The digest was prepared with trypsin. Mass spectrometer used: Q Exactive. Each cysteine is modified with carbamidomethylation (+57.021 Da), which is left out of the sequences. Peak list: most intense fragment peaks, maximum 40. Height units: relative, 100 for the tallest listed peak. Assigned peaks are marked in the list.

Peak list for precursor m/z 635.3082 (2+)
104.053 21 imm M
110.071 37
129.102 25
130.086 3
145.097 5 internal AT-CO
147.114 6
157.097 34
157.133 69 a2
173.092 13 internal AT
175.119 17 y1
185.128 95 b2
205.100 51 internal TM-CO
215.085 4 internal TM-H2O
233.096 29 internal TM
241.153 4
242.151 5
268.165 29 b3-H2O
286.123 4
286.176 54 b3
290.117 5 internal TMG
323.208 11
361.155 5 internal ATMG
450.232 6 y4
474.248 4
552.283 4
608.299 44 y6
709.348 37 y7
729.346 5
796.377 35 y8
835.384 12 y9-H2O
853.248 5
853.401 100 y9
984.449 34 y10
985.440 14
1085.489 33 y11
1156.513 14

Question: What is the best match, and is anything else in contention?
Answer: IATMGSTGTSSTR
ID confidence: almost certain
Alternatives: none

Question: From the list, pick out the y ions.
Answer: y1, y4, y6, y7, y8, y9, y10 and y11.

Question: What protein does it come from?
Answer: Murein hydrolase activator NlpD (nlpD, P0ADA3), residues 346 to 358.

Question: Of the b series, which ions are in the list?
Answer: b2 and b3.

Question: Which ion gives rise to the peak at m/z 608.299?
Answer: The ion y6 gives the peak at m/z 608.299; it corresponds to the last 6 residues (GTSSTR), charge 1+.